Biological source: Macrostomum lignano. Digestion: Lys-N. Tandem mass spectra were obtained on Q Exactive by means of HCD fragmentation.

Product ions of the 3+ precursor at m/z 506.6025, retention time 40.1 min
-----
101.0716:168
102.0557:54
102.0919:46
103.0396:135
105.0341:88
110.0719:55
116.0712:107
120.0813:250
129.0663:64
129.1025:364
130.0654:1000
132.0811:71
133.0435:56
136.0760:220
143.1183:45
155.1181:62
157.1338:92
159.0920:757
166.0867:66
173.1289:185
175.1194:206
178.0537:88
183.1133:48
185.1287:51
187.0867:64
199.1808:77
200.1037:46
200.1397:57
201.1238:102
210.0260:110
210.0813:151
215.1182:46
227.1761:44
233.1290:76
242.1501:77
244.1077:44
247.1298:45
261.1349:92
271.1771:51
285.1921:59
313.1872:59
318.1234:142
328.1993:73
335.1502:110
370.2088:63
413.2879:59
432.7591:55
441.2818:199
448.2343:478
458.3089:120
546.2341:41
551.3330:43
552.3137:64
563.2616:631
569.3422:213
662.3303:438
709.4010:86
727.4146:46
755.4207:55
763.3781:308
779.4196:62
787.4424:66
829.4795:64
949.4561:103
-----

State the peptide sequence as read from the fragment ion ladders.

The precursor's neutral mass is 1516.786 Da, given m/z 506.6025 and charge 3+.

y series, read from the C-terminus, beginning at water plus a proton (19.018):
y1 175.1194: +156.1016 = R
y2 335.1502: +160.0308 = C(+57.02)
y3 448.2343: +113.0841 = L/I
y4 563.2616: +115.0273 = D
y5 662.3303: +99.0687 = V
y6 763.3781: +101.0478 = T
y7 949.4561: +186.0780 = W
The gap from the last y ion to the whole peptide (MH+) is 568.34, which corresponds to an unassigned stretch

With a proton (1.007) as the starting point, the b ladder from the N-terminus reads:
b2 200.1397: +199.1324 = possibly A + K
b3 271.1771: +71.0374 = A
b4 328.1993: +57.0222 = G
b5 441.2818: +113.0825 = L/I
b6 569.3422: +128.0604 = Q
b7 755.4207: +186.0785 = W

So far the sequence reads <199.1324>AGLQWTVDLC(cam)R, with masses in place of the unread parts. Each L may be isoleucine.

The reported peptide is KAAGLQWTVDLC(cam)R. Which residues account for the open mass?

199.1324 = KA (calculated 199.132)
The peptide's calculated mass is 1516.782 Da.

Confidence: 99%
Interpreted peaks:
  175.1194 y(1) +R
  335.1502 y(2) +C(cam)
  448.2343 y(3) +L
  563.2616 y(4) +D
  662.3303 y(5) +V
  763.3781 y(6) +T
  949.4561 y(7) +W
  200.1397 b(2) +KA
  271.1771 b(3) +A
  328.1993 b(4) +G
  441.2818 b(5) +L
  569.3422 b(6) +Q
  755.4207 b(7) +W
  318.1234 y(2)-NH3
  546.2341 y(4)-NH3
  183.1133 b(2)-NH3
  551.3330 b(6)-H2O
  552.3137 b(6)-NH3
  413.2879 a(5)
  129.0663 int AG
  173.1289 int TV-CO
  200.1037 int AAG
  201.1238 int TV
  242.1501 int LQ
  313.1872 int AAGL
  370.2088 int AGLQ
  101.0716 immonium Q
  133.0435 immonium C(cam)
  159.0920 immonium W